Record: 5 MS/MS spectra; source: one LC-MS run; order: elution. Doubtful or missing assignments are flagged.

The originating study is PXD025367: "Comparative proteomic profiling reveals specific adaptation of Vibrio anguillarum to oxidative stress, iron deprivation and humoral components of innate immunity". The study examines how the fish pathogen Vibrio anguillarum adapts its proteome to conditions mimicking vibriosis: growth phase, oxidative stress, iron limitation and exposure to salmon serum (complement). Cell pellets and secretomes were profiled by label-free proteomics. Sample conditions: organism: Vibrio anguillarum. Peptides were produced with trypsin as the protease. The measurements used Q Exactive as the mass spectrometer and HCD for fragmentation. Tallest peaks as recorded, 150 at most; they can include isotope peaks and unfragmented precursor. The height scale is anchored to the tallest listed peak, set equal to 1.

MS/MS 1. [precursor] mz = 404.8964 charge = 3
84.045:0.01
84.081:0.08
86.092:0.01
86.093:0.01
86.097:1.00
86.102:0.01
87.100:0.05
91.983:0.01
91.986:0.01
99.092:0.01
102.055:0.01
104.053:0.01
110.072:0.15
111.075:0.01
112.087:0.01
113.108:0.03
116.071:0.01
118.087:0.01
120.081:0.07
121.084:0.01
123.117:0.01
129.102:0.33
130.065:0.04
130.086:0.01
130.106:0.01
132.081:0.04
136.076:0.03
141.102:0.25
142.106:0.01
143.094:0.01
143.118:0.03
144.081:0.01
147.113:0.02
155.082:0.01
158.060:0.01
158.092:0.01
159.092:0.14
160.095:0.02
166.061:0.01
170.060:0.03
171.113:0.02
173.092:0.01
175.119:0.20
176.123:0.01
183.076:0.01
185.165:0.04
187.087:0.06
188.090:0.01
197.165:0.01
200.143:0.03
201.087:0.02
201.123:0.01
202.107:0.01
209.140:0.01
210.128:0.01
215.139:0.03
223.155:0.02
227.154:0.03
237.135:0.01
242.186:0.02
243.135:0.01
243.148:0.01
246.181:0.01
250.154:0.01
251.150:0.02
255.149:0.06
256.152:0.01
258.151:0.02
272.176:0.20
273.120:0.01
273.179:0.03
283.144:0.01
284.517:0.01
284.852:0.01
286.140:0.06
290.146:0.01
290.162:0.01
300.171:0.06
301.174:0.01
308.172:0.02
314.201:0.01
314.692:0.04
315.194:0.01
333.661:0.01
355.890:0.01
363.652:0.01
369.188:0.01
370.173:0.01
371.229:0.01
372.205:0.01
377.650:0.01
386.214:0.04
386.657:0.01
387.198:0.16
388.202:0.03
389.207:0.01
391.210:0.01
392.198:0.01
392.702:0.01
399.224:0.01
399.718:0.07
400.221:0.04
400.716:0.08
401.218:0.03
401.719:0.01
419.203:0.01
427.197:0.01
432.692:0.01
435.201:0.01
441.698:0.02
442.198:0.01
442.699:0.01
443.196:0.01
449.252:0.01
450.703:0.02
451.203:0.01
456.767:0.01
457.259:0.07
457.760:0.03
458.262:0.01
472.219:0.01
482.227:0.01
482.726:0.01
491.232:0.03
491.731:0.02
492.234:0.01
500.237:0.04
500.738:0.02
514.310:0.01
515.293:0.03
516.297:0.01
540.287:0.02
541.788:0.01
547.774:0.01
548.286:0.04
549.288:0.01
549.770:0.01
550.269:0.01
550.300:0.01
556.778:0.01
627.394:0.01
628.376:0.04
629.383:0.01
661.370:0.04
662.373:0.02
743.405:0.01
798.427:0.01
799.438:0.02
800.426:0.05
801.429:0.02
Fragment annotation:
ion	m/z
imm L/I	86.10
y1	175.12
a2	272.18
y3	387.20
imm W	159.09
y7^2+	400.72
imm K-NH3	84.08
y8^2+	457.26
IGD internal	286.14
b2	300.17
y7	800.43
imm L/I M+1	87.10
y5^2+	314.69
y5	628.38
a2 M+1	273.18
IG-CO internal	143.12
y3 M+1	388.20
y4	515.29
y7^2+ M+1	401.22
y8^2+ M+1	457.76
y7 M+1	801.43
LK internal	242.19
IG internal	171.11
y4^2+	258.15
imm W M+1	160.10
y5^2+ M+1	315.19
y1-NH3	158.09
y3-NH3	370.17
imm R-NH3	112.09
y9-NH3^2+	541.79
y5 M+1	629.38
b2 M+1	301.17
y6^2+	372.21
y7^2+ M+2	401.72
y1 M+1	176.12
y9^2+	550.30
y6	743.41
y2	290.15
y2-NH3	273.12
WIGD internal	472.22
y3-H2O	369.19
parent-NH3^3+	399.22
y4 M+1	516.30
y8^2+ M+2	458.26
y3 M+2	389.21
ID: IWIGDLKPN[+0.9840]R, 95%
Chemical formula: C56H89N15O15
Calculated mass: 1211.6663 Da
Precursor mass error: +0.9 ppm
Backbone bonds with an ion: 9 of 9

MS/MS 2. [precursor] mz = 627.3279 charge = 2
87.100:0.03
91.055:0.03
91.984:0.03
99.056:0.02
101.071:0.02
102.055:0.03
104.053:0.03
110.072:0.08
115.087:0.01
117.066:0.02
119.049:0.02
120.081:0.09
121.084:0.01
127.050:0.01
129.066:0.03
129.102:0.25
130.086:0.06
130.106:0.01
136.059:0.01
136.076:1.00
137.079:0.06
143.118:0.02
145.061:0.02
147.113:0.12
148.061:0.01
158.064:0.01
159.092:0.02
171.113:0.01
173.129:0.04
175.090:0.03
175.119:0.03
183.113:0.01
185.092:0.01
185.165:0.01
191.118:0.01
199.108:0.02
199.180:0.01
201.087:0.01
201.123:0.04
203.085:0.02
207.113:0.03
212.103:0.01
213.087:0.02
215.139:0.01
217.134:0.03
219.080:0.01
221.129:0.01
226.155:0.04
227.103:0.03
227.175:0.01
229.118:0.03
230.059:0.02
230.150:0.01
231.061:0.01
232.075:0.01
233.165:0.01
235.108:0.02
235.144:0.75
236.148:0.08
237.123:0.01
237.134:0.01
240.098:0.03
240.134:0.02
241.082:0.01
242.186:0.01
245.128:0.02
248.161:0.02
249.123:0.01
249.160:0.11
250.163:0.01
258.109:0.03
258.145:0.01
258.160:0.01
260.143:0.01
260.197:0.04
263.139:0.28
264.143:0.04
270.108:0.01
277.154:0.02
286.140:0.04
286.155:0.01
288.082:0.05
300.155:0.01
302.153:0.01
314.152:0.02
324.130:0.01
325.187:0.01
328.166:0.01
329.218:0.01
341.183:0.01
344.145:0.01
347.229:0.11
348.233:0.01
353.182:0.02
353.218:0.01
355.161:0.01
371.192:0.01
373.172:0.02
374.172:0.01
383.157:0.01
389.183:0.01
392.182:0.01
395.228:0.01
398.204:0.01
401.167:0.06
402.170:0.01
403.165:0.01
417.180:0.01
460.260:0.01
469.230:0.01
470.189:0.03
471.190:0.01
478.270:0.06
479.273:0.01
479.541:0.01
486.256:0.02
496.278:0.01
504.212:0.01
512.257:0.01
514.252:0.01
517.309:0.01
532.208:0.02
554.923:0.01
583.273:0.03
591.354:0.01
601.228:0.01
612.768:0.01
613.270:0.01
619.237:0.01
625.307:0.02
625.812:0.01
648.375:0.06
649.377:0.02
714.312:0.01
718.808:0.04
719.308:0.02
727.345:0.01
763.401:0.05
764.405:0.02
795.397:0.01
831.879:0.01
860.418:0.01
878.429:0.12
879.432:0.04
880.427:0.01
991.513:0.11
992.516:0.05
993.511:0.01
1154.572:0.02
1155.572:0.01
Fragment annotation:
ion	m/z
imm Y	136.08
a2	235.14
b2	263.14
y1-H2O	129.10
y8	878.43
y1	147.11
YI-CO internal	249.16
y3	347.23
y9	991.51
a2 M+1	236.15
y4	478.27
IDDG internal	401.17
y1-NH3	130.09
imm Y M+1	137.08
y6	648.38
y9 M+1	992.52
DDG internal	288.08
y7	763.40
y8 M+1	879.43
y2	260.20
SL internal	201.12
DGL internal	286.14
SL-CO internal	173.13
b2 M+1	264.14
imm M	104.05
ID internal	229.12
y6 M+1	649.38
YI internal	277.15
GL-CO internal	143.12
b2-H2O	245.13
y7 M+1	764.41
y10	1154.57
y1-H2O M+1	130.11
YI-CO internal M+1	250.16
GL internal	171.11
MS internal	219.08
y4 M+1	479.27
SL-H2O internal	183.11
y3 M+1	348.23
GLMS internal	389.18
y10 M+1	1155.57
IDD internal	344.15
y8 M+2	880.43
DD internal	231.06
DGLM internal	417.18
y4-H2O	460.26
y9 M+2	993.51
GLM internal	302.15
y8-H2O	860.42
YID internal	392.18
y2-H2O	242.19
y3-H2O	329.22
y5	591.35
IDDG internal M+1	402.17
ID: VYIDDGLMSLK, 99%
Chemical formula: C56H92N12O18S
Calculated mass: 1252.6373 Da
Precursor mass error: +3.1 ppm
Backbone bonds with an ion: 10 of 10

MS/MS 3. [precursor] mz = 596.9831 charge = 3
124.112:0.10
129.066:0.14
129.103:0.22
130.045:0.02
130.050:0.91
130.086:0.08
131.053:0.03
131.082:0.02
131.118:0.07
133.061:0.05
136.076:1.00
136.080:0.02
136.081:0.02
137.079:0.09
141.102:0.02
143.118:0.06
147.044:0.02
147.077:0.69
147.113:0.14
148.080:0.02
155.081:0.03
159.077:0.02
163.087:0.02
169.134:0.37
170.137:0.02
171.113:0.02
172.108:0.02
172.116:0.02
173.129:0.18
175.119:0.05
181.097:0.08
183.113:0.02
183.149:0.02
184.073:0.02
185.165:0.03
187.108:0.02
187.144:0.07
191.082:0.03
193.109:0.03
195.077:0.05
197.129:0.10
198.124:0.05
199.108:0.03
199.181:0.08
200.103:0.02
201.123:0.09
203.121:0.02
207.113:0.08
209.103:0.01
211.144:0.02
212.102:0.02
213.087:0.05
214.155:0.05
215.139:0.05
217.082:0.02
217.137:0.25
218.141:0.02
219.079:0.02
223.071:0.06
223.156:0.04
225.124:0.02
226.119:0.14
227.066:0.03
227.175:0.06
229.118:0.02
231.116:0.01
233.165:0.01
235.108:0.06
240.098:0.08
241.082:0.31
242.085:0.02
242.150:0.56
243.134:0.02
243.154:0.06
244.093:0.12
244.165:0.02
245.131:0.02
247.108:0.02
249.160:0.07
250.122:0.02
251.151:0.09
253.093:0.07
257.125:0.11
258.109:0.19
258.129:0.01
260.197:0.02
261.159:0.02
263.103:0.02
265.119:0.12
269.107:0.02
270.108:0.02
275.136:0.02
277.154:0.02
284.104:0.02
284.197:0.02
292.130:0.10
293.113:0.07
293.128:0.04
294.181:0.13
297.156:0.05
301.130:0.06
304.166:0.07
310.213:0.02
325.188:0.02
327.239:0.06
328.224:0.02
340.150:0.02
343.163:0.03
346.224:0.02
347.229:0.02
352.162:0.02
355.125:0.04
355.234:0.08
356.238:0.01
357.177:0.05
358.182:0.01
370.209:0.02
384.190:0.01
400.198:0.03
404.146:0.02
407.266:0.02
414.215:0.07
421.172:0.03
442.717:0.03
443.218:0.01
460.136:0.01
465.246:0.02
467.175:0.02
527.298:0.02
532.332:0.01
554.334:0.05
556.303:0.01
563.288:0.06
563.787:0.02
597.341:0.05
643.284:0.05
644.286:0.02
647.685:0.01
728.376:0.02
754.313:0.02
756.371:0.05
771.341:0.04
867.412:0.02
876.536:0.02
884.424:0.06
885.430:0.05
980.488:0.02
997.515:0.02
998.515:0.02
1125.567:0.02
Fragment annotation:
ion	m/z
imm Y	136.08
y1-NH3	130.05
y1	147.08
b3	242.15
y2-NH3	258.11
b2	129.07
QD internal	244.09
y2-H2O	257.13
YQ internal	292.13
imm Y M+1	137.08
HI internal	251.15
IL-CO internal	199.18
b4	355.23
YHI internal	414.22
LY-CO internal	249.16
b3 M+1	243.15
YH internal	301.13
a4	327.24
GI-CO internal	143.12
b10^2+	563.29
IL internal	227.18
a3	214.16
LQD internal	357.18
HI-CO internal	223.16
y1-NH3 M+1	131.05
VYH internal	400.20
y3-NH3	421.17
DQV internal	343.16
y1 M+1	148.08
YHIL internal	527.30
b10^2+ M+1	563.79
GI internal	171.11
GIL internal	284.20
LY internal	277.15
b10	1125.57
y2	275.14
y2-H2O M+1	258.13
b4 M+1	356.24
LQD internal M+1	358.18
ID: AGILQDQVYHILYQQ, 60%

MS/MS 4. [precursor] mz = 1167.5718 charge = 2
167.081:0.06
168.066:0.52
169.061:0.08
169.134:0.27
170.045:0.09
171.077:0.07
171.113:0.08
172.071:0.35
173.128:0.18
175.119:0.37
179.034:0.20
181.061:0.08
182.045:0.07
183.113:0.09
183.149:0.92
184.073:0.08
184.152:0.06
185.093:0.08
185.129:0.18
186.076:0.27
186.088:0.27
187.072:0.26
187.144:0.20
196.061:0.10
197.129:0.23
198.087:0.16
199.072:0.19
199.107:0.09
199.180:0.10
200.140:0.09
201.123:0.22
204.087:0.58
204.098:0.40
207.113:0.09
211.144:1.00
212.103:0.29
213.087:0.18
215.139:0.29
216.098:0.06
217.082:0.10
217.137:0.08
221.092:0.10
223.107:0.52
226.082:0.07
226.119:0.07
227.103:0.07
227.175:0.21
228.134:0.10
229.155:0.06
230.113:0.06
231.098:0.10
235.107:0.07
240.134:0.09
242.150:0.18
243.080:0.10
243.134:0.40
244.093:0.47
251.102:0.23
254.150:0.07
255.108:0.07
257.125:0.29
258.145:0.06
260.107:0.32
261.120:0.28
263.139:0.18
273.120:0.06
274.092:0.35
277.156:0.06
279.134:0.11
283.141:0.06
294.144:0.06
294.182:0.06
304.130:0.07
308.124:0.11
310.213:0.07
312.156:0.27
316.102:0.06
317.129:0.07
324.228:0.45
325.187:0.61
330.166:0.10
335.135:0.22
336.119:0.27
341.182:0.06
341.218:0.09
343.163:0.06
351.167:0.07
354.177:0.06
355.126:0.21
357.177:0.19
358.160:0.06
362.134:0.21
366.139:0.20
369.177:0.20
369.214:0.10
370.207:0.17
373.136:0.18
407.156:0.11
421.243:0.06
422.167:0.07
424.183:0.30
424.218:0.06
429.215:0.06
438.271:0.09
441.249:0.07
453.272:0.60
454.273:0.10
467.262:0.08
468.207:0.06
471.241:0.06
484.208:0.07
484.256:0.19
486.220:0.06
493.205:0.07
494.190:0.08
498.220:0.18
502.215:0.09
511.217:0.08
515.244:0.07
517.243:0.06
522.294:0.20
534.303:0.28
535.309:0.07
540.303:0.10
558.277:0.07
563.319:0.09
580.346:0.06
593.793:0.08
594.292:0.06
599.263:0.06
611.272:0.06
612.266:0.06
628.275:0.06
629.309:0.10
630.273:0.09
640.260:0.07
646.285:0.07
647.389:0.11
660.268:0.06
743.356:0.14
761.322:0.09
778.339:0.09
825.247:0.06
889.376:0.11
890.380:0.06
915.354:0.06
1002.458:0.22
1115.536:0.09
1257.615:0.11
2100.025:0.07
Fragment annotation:
ion	m/z
y3-NH3	244.09
y2	204.10
b2	260.11
y4	424.18
y3	261.12
y2-H2O	186.09
y2-NH3	187.07
b9	1002.46
y4-NH3	407.16
b8	889.38
b12	1257.62
b2-NH3	243.08
b7	761.32
b10	1115.54
y5	511.22
y5-NH3	494.19
y6	640.26
b6	646.29
b3	317.13
y5-H2O	493.21
b5	517.24
b6-H2O	628.28
b8 M+1	890.38
ID: MQGSLEDQIIAANPLLESYGNA, 99%
Chemical formula: C100H160N26O36S
Calculated mass: 2333.1209 Da
Precursor mass error: +3.5 ppm
Backbone bonds with an ion: 14 of 21

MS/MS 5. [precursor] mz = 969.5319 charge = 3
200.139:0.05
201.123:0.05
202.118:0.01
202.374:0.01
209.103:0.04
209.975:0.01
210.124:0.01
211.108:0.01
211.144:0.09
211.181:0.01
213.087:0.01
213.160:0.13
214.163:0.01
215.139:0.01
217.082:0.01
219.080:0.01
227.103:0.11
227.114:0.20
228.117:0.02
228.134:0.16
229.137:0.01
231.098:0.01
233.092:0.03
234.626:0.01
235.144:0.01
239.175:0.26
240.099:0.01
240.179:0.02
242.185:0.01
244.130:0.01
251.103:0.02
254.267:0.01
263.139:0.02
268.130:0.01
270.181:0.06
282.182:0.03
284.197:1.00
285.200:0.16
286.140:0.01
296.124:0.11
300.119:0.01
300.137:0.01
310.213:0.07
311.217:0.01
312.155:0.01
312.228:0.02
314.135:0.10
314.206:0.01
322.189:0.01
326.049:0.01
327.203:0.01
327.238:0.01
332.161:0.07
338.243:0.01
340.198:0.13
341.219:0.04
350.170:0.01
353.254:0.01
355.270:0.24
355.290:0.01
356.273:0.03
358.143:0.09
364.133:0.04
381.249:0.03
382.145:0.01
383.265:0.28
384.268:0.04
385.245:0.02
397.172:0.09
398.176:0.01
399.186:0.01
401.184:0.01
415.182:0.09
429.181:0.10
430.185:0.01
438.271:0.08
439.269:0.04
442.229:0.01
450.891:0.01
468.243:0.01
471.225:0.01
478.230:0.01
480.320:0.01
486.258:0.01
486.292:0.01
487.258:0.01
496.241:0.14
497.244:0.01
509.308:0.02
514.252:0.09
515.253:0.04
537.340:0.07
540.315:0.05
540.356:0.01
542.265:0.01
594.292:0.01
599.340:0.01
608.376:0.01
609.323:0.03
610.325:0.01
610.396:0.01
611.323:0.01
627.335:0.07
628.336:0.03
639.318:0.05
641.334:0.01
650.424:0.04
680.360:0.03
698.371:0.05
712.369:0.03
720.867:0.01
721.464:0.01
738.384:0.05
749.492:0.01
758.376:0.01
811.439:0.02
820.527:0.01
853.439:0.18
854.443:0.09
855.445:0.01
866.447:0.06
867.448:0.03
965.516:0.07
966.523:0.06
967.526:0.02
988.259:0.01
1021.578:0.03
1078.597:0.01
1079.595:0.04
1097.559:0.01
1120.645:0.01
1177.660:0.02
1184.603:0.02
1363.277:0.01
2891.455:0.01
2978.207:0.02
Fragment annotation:
ion	m/z
b3	284.20
b4	383.27
a4	355.27
y2	227.11
y8	853.44
b3 M+1	285.20
y3	340.20
PSE-H2O internal	296.12
PSE internal	314.14
PEMA internal	429.18
PSETV internal	514.25
y8 M+1	854.44
PEM internal	358.14
PSET internal	415.18
PLVQ internal	438.27
PSETVI internal	627.34
PLVQV internal	537.34
PLV internal	310.21
VYS-H2O internal	332.16
AVV internal	270.18
PEMAPL internal	639.32
y7-H2O	738.38
y5	540.32
y4	439.27
PSETV internal M+1	515.25
LVQ internal	341.22
YSM-H2O internal	364.13
y2-H2O	209.10
b4 M+1	384.27
PLVQVL internal	650.42
APL internal	282.18
APLV internal	381.25
a4 M+1	356.27
b10	1021.58
PSETVI internal M+1	628.34
VLV internal	312.23
y11	1184.60
b8	811.44
TVIA internal	385.25
y2 M+1	228.12
VQV internal	327.20
PEMA internal M+1	430.19
b11	1120.65
y10	1097.56
y8 M+2	855.45
YSM internal	382.15
VYS internal	350.17
b5	480.32
PLV internal M+1	311.22
TVI internal	314.21
y3-H2O	322.19
MAP internal	300.14
ID: LAVVPEMAPLVQVLVYSMLPSETVIAH, 90%
Chemical formula: C134H220N30O37S2
Calculated mass: 2905.5697 Da
Precursor mass error: +1.4 ppm
Backbone bonds with an ion: 13 of 26